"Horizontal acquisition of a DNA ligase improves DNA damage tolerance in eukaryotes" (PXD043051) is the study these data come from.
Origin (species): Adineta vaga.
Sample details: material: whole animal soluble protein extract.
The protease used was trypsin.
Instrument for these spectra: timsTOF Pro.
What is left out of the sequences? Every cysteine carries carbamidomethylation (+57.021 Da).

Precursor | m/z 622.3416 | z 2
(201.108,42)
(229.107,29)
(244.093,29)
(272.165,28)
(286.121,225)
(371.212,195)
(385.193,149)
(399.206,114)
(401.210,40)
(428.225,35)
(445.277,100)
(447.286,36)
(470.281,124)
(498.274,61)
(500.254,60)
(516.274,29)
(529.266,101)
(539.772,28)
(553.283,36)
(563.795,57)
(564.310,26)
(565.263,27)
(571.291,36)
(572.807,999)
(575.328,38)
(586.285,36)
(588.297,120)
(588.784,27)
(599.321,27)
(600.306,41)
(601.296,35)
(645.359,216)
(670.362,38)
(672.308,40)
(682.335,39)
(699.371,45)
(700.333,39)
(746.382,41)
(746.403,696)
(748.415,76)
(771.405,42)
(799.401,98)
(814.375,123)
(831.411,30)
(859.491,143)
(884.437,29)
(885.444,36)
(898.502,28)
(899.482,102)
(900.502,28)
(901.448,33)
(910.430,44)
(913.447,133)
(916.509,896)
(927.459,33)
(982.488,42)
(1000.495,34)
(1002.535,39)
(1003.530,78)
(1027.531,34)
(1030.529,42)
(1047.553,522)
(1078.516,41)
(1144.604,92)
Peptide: VPMGITAENLAK
Certainty: very high
Lower-ranked matches: -
Modified residues: none | Theoretical neutral mass: 1242.6642 Da | Error: +3.6 ppm | Backbone bonds with an ion: 9 of 11 | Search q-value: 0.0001 | Precursor neutral mass: 1242.669 Da
Identified fragments: 572.807 (y11++), 916.509 (y9), 746.403 (y7), 1047.553 (y10), 286.121 (int(PMG)), 645.359 (y6), 385.193 (b4), 859.491 (y8), 913.447 (b9), 470.281 (a5), 399.206 (int(PMGI)), 899.482 (y9-NH3), 445.277 (y4), 799.401 (b8), 1144.604 (y11), 498.274 (b5), 500.254 (int(PMGIT)), 563.795 (y11-H2O++), 1030.529 (y10-NH3), 771.405 (a8), 670.362 (b7), 571.291 (int(PMGITA)), 244.093 (int(EN)), 898.502 (y9-H2O), 599.321 (b6)